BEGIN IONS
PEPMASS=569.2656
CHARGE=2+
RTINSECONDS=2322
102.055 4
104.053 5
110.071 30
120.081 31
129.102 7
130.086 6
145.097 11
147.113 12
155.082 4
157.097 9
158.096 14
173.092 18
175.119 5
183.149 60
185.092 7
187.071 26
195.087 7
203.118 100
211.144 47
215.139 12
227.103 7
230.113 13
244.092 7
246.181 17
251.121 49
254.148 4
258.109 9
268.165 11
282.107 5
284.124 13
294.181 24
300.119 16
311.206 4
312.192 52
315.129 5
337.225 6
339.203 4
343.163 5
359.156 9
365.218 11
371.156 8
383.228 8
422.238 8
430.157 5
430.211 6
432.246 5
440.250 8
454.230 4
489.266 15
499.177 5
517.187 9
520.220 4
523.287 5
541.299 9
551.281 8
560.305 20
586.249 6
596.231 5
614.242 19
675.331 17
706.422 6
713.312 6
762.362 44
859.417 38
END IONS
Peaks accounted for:
| m/z | ion |
|---|---|
| 251.121 | a2 |
| 762.362 | y8 |
| 859.417 | y9 |
| 120.081 | imm F |
| 560.305 | y6 |
| 246.181 | y2 |
| 675.331 | y7 |
| 300.119 | internal-PSD |
| 489.266 | y5 |
| 147.113 | y1 |
| 371.156 | internal-PSDA |
| 244.092 | internal-DAG |
| 129.102 | y1-H2O |
| 430.211 | y9++ |
| 130.086 | y1-NH3 |
| 432.246 | y4 |
| 315.129 | internal-AGGE |
| 343.163 | internal-GGEV |
| 104.053 | imm M |
| 282.107 | internal-PSD-H2O |
| 102.055 | imm E |
Candidates:
- FMPSDAGGEVK 99%
Mods: none; Chemical formula: C49H76N12O17S; Calculated monoisotopic mass: 1136.5172 Da; Precursor error: -0.5 ppm; Share of listed intensity explained: 34%; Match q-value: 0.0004; Residues whose order the peaks leave open: F1-M2, G8-E9

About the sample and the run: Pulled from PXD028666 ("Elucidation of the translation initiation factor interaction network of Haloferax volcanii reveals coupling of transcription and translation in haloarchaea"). The sample was prepared from Haloferax volcanii. Nickel-chelating Sepharose affinity eluates dialyzed, trypsin digested, C18 desalted; nanoLC on 50 cm C18 column, Orbitrap Velos Pro, data-dependent CID or HCD MS/MS; Proteome Discoverer SEQUEST search. Sample details: material: cytoplasmic extract, nickel affinity eluate; extract: His6-tag co-affinity isolation, tryptic digest. Protein digestion was performed with trypsin. Which instrument and fragmentation? LTQ Orbitrap Velos and HCD.